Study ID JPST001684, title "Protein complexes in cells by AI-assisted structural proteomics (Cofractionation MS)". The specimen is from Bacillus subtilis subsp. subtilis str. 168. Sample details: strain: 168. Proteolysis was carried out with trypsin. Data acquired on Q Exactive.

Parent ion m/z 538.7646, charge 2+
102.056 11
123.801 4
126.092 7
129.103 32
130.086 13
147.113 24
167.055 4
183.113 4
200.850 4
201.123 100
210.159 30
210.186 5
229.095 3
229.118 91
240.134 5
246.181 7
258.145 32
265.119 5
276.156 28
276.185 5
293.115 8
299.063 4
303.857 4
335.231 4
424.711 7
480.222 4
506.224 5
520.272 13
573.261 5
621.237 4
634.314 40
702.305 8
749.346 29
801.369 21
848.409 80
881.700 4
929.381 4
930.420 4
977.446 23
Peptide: VEVDSRDEK (almost certain)
Modifications: none
Error: +0.1 ppm
Explained intensity: 79%
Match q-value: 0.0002
Observed mass: 1075.515 Da
Stretches of unproven order: S5-D7
Identified fragments: imm. E at 102.056, y1-H2O at 129.103, y1-NH3 at 130.086, y1 at 147.113, a2 at 201.123, b2 at 229.118, y2-H2O at 258.145, y2 at 276.156, y7²⁺ at 424.711, y8-H2O²⁺ at 480.222, y5 at 634.314, y6 at 749.346, b7 at 801.369, y7 at 848.409, b8 at 930.420, y8 at 977.446